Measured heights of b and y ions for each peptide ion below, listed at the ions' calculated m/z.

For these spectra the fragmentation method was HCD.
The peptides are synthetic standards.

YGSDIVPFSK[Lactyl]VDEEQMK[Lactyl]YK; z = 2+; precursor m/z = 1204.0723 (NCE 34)
147.113; 10 y1 / 221.092; 21 b2 / 308.124; 14 b3 / 310.176; 15 y2 / 423.151; 100 b4 / 510.292; 27 y3 / 536.235; 37 b5 / 635.304; 10 b6 / 641.333; 22 y4 / 769.391; 19 y5
886.924; 16 y13(2+) / 898.434; 21 y6 / 1027.476; 24 y7 / 1142.503; 48 y8 / 1241.572; 25 y9 / 1441.688; 11 y10 / 1528.720; 24 y11 / 1675.788; 5 y12 / 1772.841; 92 y13 / 1871.910; 6 y14

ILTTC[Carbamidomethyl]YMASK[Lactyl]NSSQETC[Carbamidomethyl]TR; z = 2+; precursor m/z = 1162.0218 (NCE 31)
175.119; 91 y1 / 227.175; 100 b2 / 276.167; 9 y2 / 328.223; 7 b3 / 429.271; 16 b4 / 893.903; 20 b15(2+) / 968.410; 3 y8 / 1786.799; 6 b15

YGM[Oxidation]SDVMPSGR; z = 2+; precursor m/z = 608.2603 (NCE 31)
175.119; 100 y1 / 221.092; 29 b2 / 232.140; 5 y2 / 274.136; 14 y5(2+) / 319.172; 6 y3 / 368.127; 13 b3 / 381.184; 6 y7(2+) / 416.225; 91 y4 / 498.218; 1 y9(2+) / 526.729; 2 y10(2+)
547.266; 61 y5 / 570.186; 11 b5 / 646.334; 42 y6 / 761.361; 26 y7 / 800.295; 2 b7 / 848.393; 40 y8

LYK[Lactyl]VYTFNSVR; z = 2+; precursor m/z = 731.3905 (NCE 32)
175.119; 41 y1 / 274.187; 7 y2 / 277.155; 14 b2 / 361.219; 7 y3 / 370.205; 3 b5(2+) / 475.262; 15 y4 / 477.271; 39 b3 / 576.339; 4 b4 / 594.800; 3 b9(2+) / 622.331; 12 y5
644.335; 3 b10(2+) / 723.378; 25 y6 / 840.450; 1 b6 / 886.442; 100 y7 / 985.510; 62 y8 / 987.519; 1 b7 / 1101.562; 4 b8 / 1185.626; 25 y9 / 1188.594; 3 b9